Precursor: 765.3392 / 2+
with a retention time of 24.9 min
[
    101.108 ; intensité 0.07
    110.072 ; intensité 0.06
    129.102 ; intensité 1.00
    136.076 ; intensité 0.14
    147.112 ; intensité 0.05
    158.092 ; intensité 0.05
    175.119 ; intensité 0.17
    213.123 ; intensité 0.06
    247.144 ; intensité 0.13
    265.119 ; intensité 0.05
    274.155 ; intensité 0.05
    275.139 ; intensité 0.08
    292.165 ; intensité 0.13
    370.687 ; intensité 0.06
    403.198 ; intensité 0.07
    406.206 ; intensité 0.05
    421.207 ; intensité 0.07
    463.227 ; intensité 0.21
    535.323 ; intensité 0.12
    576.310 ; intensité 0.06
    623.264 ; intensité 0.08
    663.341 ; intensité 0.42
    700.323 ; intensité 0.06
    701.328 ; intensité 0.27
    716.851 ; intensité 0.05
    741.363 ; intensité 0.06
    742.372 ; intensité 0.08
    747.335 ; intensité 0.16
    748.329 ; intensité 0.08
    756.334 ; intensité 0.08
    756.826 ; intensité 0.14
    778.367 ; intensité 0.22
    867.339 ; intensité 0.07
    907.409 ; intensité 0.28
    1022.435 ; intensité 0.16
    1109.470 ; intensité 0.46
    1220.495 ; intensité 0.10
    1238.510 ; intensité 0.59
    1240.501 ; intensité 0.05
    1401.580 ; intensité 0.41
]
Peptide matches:
1) KYESDEDSLGSSGR - 0.99
Formula: C61H96N18O28; Monoisotopic mass: 1528.6641 Da; Error: -0.2 ppm; Explained intensity: 64%; Bonds covered: 11 of 13; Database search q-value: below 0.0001; Source protein: Eukaryotic elongation factor 2 kinase (EEF2K, O00418); Location: 467-480; Observed mass: 1528.664 Da
Fragment ions:
m/z 101.11: a1
m/z 136.08: Imm-Y
m/z 158.09: y1-NH3
m/z 175.12: y1
m/z 274.16: b2-H2O
m/z 275.14: b2-NH3
m/z 292.17: b2
m/z 403.20: b3-H2O
m/z 406.21: y4
m/z 421.21: b3
m/z 463.23: y5
m/z 576.31: y6
m/z 623.26: b5
m/z 663.34: y7
m/z 756.33: prec-H2O 2+
m/z 756.83: prec-NH3 2+
m/z 778.37: y8
m/z 867.34: b7
m/z 907.41: y9
m/z 1022.44: y10
m/z 1109.47: y11
m/z 1220.50: y12-H2O
m/z 1238.51: y12
m/z 1401.58: y13

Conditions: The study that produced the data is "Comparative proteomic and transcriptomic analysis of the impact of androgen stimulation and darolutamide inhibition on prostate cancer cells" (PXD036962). Material from Homo sapiens was analysed. Recorded for this sample: strain: VCaP; material: prostate cancer cell line. The proteins underwent trypsin digestion. Instrument: Q Exactive Plus, HCD.